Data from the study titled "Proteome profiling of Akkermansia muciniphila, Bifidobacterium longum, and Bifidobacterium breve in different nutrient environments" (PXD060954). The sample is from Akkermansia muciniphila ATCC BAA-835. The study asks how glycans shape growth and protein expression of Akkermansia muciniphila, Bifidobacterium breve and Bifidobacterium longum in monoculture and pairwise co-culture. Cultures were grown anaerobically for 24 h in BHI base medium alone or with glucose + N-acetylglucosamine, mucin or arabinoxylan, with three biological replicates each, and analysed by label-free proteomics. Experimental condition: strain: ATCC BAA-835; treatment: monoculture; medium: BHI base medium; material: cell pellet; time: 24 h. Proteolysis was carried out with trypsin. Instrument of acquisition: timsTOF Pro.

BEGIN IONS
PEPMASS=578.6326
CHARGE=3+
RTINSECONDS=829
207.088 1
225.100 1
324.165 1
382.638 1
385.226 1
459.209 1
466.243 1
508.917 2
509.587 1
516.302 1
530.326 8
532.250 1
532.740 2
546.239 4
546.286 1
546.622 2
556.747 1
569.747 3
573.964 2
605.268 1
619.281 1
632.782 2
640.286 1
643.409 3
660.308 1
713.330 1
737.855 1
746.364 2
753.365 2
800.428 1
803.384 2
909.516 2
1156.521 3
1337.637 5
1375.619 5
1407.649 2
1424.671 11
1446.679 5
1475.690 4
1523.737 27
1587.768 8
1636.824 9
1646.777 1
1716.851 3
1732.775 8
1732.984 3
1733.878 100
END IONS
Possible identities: {"PIVSHMC(cam)EHINGVLK": "99%"}
Modified residues: carbamidomethylation on C7
Precursor mass error: +0.4 ppm
Backbone bonds with an ion: 9 of 14
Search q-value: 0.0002
Observed mass: 1732.876 Da
What each peak is: 1733.878 precursor, 1523.737 y13, 1424.671 y12, 1636.824 y14, 1587.768 b14, 530.326 y5, 1375.619 b12, 1337.637 y11, 546.239 b9²⁺, 643.409 y6, 909.516 y8, 1407.649 y12-NH3, 753.365 y13-H2O²⁺, 324.165 b6-H2O²⁺